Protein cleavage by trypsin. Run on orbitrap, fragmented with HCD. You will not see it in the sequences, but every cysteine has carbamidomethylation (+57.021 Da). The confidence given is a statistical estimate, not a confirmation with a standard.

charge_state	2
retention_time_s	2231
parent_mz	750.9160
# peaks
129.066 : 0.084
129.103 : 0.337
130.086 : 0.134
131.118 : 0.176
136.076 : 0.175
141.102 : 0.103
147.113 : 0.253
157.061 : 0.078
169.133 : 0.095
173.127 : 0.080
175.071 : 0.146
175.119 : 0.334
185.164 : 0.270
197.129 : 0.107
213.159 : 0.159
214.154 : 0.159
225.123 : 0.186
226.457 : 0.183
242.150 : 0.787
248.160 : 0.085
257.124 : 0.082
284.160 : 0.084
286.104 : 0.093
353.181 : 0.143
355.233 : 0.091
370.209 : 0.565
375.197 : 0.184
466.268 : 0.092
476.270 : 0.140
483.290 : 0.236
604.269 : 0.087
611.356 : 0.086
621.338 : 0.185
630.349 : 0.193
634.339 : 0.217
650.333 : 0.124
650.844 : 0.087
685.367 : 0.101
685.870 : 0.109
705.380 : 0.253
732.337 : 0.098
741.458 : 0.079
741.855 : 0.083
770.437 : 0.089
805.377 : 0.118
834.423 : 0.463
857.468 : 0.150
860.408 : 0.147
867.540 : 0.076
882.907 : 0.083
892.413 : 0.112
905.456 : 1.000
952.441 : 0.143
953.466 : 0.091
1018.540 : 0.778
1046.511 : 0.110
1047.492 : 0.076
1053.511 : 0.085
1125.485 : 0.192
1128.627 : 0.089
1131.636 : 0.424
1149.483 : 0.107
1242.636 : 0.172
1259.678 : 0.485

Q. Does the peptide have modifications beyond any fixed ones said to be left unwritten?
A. No, there is none to report.

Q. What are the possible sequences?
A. LQQLLAEAGTSLEK
Est. probability: 99%

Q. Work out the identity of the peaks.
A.
y1+	147.113
y4+	476.270
y6+	634.339
y7+	705.380
y8+	834.423
y9+	905.456
y10+	1018.540
y11+	1131.636
y12+	1259.678
y12++	630.349
b2+	242.150
b3+	370.209
b4+	483.290
y1-H2O+	129.103
y1-NH3+	130.086
y12-H2O++	621.338
y13-H2O++	685.367
y13-NH3++	685.870
b2-NH3+	225.123
b3-NH3+	353.181
b4-NH3+	466.268
a2+	214.154
int. AG	129.066
int. QQ	257.124
int. QLL	355.233
Probable co-eluting peptide: AVHADGSSINVAGTLSGPQLVEK (3+, m/z 750.73): y7+ 770.437, y8+ 857.468, b10+ 952.441, y11+ 1128.627